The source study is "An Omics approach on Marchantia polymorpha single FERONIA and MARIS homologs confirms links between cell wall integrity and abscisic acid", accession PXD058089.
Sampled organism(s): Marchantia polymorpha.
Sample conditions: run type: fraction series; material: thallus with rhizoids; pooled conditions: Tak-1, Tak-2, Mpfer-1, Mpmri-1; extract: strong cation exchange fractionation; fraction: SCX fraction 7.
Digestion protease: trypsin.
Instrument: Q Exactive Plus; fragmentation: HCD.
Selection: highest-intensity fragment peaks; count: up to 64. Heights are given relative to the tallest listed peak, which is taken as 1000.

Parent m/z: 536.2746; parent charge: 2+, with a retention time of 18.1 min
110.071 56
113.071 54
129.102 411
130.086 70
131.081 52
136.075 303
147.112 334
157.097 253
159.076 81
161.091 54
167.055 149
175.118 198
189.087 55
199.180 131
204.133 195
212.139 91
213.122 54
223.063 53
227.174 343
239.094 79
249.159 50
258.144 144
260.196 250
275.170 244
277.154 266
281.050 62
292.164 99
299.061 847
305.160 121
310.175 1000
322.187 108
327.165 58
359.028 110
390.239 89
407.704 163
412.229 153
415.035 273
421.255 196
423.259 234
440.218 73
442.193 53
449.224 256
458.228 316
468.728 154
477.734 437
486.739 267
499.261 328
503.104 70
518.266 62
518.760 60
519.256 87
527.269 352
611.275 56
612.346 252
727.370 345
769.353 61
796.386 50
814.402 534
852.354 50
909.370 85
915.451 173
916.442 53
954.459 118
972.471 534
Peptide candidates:
#1 VGTSDISHAGK [very strong, 99%]
PTMs: none
Formula: C44H74N14O17
Mass error: -0.9 ppm
Backbone bonds with an ion: 10 of 10
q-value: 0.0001
Protein match: Low-temperature-induced 65 kDa protein (AXG93_1921s1000, A0A176WLX3)
Order not shown by the fragments: none
Identified fragments: 110.071 imm H, 129.102 a2, 130.086 y1-NH3, 131.081 int(GT-CO), 147.112 y1, 157.097 b2, 159.076 int(GT), 161.091 int(TS-CO), 189.087 int(TS), 204.133 y2, 258.144 b3, 275.170 y3, 327.165 b4-H2O, 407.704 y8^2, 412.229 y4, 442.193 b5-H2O, 449.224 y9-H2O^2, 458.228 y9^2, 477.734 y10-H2O^2, 486.739 y10^2, 499.261 y5, 527.269 parent-H2O^2, 612.346 y6, 727.370 y7, 796.386 y8-H2O, 814.402 y8, 915.451 y9, 954.459 y10-H2O, 972.471 y10